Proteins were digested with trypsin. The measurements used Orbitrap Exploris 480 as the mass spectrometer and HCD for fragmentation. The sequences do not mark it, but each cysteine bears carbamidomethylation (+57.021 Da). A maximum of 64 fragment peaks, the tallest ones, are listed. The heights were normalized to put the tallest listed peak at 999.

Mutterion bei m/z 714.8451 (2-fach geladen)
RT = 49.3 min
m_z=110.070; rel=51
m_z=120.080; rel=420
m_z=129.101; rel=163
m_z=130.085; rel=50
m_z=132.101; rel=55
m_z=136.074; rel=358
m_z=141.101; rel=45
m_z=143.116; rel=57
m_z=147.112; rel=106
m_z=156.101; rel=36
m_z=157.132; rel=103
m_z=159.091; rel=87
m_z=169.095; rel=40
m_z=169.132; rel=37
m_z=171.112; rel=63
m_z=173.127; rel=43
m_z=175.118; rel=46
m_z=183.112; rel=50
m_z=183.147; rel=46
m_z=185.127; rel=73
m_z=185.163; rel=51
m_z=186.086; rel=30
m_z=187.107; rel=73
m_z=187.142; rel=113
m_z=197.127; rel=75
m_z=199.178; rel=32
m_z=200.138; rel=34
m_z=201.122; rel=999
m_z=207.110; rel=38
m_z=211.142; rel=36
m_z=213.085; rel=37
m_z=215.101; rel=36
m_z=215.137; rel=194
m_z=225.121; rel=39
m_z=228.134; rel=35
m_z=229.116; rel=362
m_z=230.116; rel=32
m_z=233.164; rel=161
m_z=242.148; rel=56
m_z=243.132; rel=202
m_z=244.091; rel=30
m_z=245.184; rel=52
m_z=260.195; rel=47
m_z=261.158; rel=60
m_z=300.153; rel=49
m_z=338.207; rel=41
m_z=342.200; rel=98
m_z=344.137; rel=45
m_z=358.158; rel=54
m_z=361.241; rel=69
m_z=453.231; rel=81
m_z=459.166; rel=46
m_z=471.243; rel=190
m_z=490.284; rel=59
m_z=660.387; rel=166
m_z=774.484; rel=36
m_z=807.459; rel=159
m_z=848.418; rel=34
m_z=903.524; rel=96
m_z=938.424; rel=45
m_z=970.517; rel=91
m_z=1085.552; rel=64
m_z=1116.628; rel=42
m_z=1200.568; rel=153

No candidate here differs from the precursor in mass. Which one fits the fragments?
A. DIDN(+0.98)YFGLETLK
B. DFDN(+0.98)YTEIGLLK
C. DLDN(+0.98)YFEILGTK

It is A, DIDN(+0.98)YFGLETLK. The b and y ion matches total 11 for A, 2 for B and 8 for C.

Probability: 99%
Annotated peaks:
  120.080 imm F
  129.101 y1-H2O
  130.085 y1-NH3
  136.074 imm Y
  143.116 internal-GL-CO
  147.112 y1
  171.112 internal-GL
  187.142 internal-TL-CO
  197.127 internal-TL-H2O
  201.122 a2
  215.137 internal-TL
  225.121 internal-LE-H2O
  229.116 b2
  243.132 internal-LE
  260.195 y2
  300.153 internal-GLE
  361.241 y3
  459.166 b4
  490.284 y4
  660.387 y6
  807.459 y7
  970.517 y8
  1085.552 y9
  1200.568 y10